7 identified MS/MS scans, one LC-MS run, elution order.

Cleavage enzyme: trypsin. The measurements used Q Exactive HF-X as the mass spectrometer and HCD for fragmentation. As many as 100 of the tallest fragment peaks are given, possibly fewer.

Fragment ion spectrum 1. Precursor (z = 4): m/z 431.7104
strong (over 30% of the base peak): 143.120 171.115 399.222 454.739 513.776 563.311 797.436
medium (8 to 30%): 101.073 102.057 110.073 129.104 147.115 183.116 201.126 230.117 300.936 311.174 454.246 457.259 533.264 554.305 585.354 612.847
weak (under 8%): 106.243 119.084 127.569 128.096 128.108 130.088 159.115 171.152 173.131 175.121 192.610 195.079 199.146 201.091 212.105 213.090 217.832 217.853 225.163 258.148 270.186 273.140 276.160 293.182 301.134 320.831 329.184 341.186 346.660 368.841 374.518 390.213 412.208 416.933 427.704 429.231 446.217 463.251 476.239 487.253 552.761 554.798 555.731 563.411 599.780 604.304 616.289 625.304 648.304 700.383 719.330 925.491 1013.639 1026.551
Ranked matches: {"KYHPDLNHDAGAEEK": 0.90}
Modified residues: none | Formula: C74H110N22O26 | Share of listed intensity explained: 13% | Neutral mass: 1722.812 Da
Annotation:
* 102.057 = imm E
* 110.073 = imm H
* 129.104 = y1-H2O
* 130.088 = y1-NH3
* 147.115 = y1
* 258.148 = y2-H2O
* 276.160 = y2
* 412.208 = b3-NH3
* 429.231 = b3
* 476.239 = y4
* 533.264 = y5
* 599.780 = y11++
* 604.304 = y6
* 616.289 = b11-NH3++
* 648.304 = y12++
* 719.330 = y7

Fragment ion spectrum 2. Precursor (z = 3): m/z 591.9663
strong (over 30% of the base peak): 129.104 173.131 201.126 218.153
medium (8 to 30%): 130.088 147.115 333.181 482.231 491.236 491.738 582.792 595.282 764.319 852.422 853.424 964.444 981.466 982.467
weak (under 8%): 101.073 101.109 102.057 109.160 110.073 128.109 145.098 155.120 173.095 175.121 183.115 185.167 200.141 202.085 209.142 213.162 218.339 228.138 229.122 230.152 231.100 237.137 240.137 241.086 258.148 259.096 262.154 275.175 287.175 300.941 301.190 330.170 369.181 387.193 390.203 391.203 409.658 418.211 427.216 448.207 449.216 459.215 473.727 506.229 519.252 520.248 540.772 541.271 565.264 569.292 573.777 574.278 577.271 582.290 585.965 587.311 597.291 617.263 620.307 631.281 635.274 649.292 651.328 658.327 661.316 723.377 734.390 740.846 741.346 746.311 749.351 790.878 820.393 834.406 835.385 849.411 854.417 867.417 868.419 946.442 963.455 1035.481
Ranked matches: {"ENTKPGDIVAEKDDSR": 0.90}
Modified residues: none | Formula: C72H120N22O30 | Share of listed intensity explained: 3% | Neutral mass: 1772.877 Da
Annotation:
* 101.109 = imm K
* 102.057 = a1
* 175.121 = y1
* 262.154 = y2
* 585.965 = p-H2O+++
* 620.307 = y5
* 651.328 = y12++
* 749.351 = y6
* 820.393 = y7
Likely interfering peptide: TVEEKFDNAK/2 at m/z 590.80, with y1 147.115, b2 201.126, y2 218.153, b3 330.170, b4 459.215, b5 587.311, b7 849.411, b8 963.455

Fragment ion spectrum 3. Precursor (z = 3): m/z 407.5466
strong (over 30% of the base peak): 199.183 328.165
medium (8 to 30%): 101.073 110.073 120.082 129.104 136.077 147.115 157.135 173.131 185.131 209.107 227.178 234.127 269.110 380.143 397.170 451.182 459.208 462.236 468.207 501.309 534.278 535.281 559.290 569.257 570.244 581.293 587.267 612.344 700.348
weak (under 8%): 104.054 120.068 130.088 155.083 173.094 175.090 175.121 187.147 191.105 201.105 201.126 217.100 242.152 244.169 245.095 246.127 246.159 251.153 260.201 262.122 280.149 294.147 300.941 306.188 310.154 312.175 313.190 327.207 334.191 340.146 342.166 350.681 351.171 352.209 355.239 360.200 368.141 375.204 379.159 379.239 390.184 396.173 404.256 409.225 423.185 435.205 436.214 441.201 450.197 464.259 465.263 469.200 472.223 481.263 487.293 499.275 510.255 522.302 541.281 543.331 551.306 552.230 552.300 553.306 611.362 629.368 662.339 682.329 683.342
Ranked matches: {"LHTFYPSEAR": 0.90}
Modified residues: none | Formula: C56H81N15O16 | Share of listed intensity explained: 14% | Neutral mass: 1219.618 Da
Annotation:
* 110.073 = imm H
* 120.082 = imm F
* 136.077 = imm Y
* 175.121 = y1
* 246.159 = y2
* 251.153 = b2
* 280.149 = y5++
* 334.191 = b3-H2O
* 375.204 = y3
* 462.236 = y4
* 481.263 = b4-H2O
* 499.275 = b4
* 541.281 = y5-H2O
* 559.290 = y5
* 662.339 = b5

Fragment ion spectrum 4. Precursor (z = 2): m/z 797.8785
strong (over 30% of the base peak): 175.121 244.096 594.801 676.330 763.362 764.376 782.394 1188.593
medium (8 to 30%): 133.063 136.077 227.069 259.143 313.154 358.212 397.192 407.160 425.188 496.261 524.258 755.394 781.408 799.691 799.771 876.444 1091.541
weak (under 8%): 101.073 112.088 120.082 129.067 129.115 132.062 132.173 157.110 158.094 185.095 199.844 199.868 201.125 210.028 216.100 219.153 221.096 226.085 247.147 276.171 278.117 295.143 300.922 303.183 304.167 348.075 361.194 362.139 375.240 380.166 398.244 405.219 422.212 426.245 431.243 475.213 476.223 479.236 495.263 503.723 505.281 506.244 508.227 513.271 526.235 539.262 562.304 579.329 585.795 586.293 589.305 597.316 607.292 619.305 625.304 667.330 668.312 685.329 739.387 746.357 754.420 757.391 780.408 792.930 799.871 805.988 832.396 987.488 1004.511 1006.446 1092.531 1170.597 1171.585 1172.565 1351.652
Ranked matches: {"DQYPSQLSGGMQQR": 0.99}
Modified residues: none | Formula: C65H103N21O24S | Share of listed intensity explained: 52% | Neutral mass: 1593.742 Da
Annotation:
* 101.073 = imm Q
* 112.088 = imm R-NH3
* 129.115 = imm R
* 136.077 = imm Y
* 157.110 = y1-H2O
* 158.094 = y1-NH3
* 175.121 = y1
* 185.095 = int PS
* 201.125 = int LS
* 216.100 = a2
* 226.085 = b2-H2O
* 227.069 = b2-NH3
* 244.096 = b2
* 295.143 = int PSQ-H2O
* 303.183 = y2
* 313.154 = int PSQ
* 407.160 = b3
* 431.243 = y3
* 476.223 = int QYPS
* 513.271 = int PSQLS
* 585.795 = y11-H2O++
* 586.293 = y11-NH3++
* 594.801 = y11++
* 619.305 = y5
* 667.330 = y12-H2O++
* 676.330 = y6
* 763.362 = y7
* 832.396 = b7
* 876.444 = y8
* 987.488 = y9-NH3
* 1004.511 = y9
* 1091.541 = y10
* 1170.597 = y11-H2O
* 1188.593 = y11
* 1351.652 = y12

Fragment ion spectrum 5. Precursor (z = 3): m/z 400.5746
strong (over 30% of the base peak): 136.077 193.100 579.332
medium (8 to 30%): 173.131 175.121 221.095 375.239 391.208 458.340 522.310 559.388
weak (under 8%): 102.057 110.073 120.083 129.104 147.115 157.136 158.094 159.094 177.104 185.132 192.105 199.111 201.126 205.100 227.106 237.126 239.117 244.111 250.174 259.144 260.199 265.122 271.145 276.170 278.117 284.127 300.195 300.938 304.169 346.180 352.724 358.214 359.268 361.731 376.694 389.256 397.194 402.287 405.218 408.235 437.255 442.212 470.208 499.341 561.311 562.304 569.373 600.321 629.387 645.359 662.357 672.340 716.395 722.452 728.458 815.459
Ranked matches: {"TVAIVANMKPR": 0.90}
Modified residues: none | Formula: C52H94N16O14S | Share of listed intensity explained: 7% | Neutral mass: 1198.702 Da
Annotation:
* 158.094 = y1-NH3
* 173.131 = a2
* 175.121 = y1
* 201.126 = b2
* 408.235 = y7++
* 645.359 = y5
* 716.395 = y6
* 815.459 = y7
Likely interfering peptide: GYGFVTR/2 at m/z 400.21, with b2 221.095, y2 276.170, b3 278.117, y3 375.239, y4 522.310, y5 579.332

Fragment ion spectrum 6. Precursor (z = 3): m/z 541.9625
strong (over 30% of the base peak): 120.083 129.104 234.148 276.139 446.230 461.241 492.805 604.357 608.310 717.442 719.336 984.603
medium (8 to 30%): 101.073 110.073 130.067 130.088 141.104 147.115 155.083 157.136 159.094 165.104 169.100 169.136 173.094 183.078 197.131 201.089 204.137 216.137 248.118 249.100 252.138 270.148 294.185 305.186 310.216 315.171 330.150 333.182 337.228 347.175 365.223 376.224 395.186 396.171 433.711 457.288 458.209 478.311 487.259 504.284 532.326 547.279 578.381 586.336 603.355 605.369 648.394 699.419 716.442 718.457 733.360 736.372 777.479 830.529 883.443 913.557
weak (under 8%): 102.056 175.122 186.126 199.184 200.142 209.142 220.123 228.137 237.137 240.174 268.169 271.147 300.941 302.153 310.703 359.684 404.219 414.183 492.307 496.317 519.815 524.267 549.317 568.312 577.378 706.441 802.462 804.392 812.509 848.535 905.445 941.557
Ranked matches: {"LLHGQVATAWTPDSK": 0.90}
Modified residues: none | Formula: C73H114N20O22 | Share of listed intensity explained: 17% | Neutral mass: 1622.866 Da
Annotation:
* 101.073 = imm Q
* 110.073 = imm H
* 129.104 = y1-H2O
* 130.088 = y1-NH3
* 147.115 = y1
* 159.094 = imm W
* 199.184 = a2
* 216.137 = y2-H2O
* 234.148 = y2
* 446.230 = y4
* 547.279 = y5
* 549.317 = b5
* 648.394 = b6
* 733.360 = y6
* 802.462 = b8-H2O
* 804.392 = y7
* 905.445 = y8
Likely interfering peptide: EAFQFGAEGK/2 at m/z 542.27, with b2 201.089, y2 204.137, y3 333.182, y4 404.219, y5 461.241, y6 608.310, y7 736.372, y8 883.443

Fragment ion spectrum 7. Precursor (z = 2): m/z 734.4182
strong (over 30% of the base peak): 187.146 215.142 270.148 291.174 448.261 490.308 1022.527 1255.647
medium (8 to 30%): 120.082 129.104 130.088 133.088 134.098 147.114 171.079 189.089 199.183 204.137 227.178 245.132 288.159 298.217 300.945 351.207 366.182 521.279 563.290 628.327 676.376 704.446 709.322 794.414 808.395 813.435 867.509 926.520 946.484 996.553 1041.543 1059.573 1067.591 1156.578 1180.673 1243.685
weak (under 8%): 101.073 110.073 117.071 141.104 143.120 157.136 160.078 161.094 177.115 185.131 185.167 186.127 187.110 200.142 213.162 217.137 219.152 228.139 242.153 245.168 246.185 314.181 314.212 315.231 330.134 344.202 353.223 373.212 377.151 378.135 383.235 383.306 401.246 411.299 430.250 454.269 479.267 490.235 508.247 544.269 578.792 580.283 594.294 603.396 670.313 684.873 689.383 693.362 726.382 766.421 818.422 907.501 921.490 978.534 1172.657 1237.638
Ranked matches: {"TSVLAEYTLPFVK": 0.99}
Modified residues: none | Formula: C70H110N14O20 | Share of listed intensity explained: 27% | Neutral mass: 1466.822 Da
Annotation:
* 120.082 = imm F
* 129.104 = y1-H2O
* 130.088 = y1-NH3
* 147.114 = y1
* 161.094 = a2
* 171.079 = b2-H2O
* 189.089 = b2
* 246.185 = y2
* 270.148 = b3-H2O
* 288.159 = b3
* 344.202 = int PFV
* 383.235 = b4-H2O
* 401.246 = b4
* 454.269 = b5-H2O
* 490.308 = y4
* 603.396 = y5
* 704.446 = y6
* 867.509 = y7
* 978.534 = b9
* 996.553 = y8
* 1067.591 = y9
* 1180.673 = y10